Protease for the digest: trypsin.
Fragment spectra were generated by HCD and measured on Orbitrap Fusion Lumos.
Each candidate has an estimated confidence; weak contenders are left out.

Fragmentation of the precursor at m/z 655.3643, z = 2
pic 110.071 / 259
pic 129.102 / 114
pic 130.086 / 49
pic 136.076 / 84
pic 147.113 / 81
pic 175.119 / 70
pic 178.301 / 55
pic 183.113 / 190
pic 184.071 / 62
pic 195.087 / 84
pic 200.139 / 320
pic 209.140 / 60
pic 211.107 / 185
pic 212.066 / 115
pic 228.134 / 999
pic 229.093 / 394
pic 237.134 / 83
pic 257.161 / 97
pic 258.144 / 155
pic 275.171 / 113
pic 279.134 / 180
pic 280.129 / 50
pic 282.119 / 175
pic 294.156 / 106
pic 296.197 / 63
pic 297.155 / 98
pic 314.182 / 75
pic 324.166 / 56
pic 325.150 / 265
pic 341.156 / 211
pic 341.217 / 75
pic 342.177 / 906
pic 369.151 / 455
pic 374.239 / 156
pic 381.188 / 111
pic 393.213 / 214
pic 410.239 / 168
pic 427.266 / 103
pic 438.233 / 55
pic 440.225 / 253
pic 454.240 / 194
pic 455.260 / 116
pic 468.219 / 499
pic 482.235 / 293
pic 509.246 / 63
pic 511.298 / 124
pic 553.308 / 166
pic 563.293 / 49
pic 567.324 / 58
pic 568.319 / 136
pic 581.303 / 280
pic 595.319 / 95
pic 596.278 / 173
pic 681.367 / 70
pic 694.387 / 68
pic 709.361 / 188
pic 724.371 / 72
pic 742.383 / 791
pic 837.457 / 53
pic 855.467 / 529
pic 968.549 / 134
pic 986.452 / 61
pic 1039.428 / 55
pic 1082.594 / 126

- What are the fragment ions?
  110.071 imm H, 129.102 y1-H2O, 130.086 y1-NH3, 147.113 y1, 195.087 internal GH, 200.139 a2, 209.140 internal HV-CO, 211.107 b2-NH3, 228.134 b2, 229.093 internal NN, 237.134 internal HV, 257.161 y2-H2O, 258.144 y2-NH3, 275.171 y2, 282.119 internal SGH, 294.156 internal GHV, 314.182 a3, 324.166 b3-H2O, 325.150 b3-NH3, 341.217 internal NLI, 342.177 b3, 369.151 internal SSGH, 374.239 y3, 381.188 internal SGHV, 427.266 a4, 438.233 b4-NH3, 455.260 b4, 511.298 y4, 568.319 y5, 724.371 y7-H2O, 742.383 y7, 837.457 y8-H2O, 855.467 y8, 968.549 y9, 1082.594 y10

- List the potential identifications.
    INNLISSGHVQK 99%

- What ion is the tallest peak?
  It is b2 at m/z 228.134: the first 2 residues (IN), charge 1+.

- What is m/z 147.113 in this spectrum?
  The peak at m/z 147.113 comes from y1, that is, the last residue (K), charge 1+.

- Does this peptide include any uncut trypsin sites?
  Missed cleavages: none.

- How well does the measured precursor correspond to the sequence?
  Calculated m/z: 655.3648; error: -0.7 ppm.